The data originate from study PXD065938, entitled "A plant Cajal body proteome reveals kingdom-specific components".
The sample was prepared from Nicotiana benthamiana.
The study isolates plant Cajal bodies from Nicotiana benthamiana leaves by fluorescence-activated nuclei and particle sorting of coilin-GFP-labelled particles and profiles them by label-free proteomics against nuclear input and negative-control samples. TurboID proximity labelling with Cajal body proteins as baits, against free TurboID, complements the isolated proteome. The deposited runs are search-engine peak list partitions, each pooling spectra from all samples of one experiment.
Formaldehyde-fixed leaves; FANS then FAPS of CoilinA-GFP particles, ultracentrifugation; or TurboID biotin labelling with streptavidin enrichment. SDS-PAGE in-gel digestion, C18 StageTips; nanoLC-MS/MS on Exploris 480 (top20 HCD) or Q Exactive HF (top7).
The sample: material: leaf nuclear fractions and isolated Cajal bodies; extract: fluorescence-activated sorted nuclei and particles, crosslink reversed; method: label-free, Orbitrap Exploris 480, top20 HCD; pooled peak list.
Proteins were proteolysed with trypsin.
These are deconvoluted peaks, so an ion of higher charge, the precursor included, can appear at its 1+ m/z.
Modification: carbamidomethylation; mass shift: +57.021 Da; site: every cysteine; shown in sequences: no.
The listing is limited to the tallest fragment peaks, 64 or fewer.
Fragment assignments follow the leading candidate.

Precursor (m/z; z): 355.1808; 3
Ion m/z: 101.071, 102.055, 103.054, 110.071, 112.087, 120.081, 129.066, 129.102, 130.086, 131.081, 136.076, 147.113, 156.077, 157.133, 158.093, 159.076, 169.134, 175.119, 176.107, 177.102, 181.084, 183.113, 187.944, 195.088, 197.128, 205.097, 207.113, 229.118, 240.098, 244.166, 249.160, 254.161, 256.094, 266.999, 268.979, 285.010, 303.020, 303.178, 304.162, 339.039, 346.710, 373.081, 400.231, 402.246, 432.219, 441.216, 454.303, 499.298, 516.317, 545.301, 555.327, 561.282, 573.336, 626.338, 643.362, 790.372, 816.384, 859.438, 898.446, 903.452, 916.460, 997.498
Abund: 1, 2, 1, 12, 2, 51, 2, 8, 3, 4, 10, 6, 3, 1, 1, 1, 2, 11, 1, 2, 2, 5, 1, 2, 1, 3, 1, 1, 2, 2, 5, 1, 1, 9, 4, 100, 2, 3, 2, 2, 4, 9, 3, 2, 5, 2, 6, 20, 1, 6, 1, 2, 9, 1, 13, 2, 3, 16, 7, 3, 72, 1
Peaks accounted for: 916.460 -> y8, 120.081 -> Imm-F, 859.438 -> y7, 643.362 -> y5, 175.119 -> y1, 898.446 -> y8-18, 303.178 -> y2, 400.231 -> y3, 205.097 -> b2, 102.055 -> Imm-E, 112.087 -> Imm-R-17, 177.102 -> a2, 626.338 -> y5-17, 101.071 -> Imm-Q, 158.093 -> y1-17
Suggested sequence: FGSESRPQR, probability 98%
Mods: none
Molecular formula: C44H70N16O15
Matched intensity: 41%
Backbone bonds with an ion: 6 of 8
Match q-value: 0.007
Source protein: Uncharacterized protein LOC104233545 isoform X1 (LOC104233545, A0A1U7XE76)
Measured neutral mass: 1062.521 Da
Order not fixed by the main ion series: S3-E4, S5-R6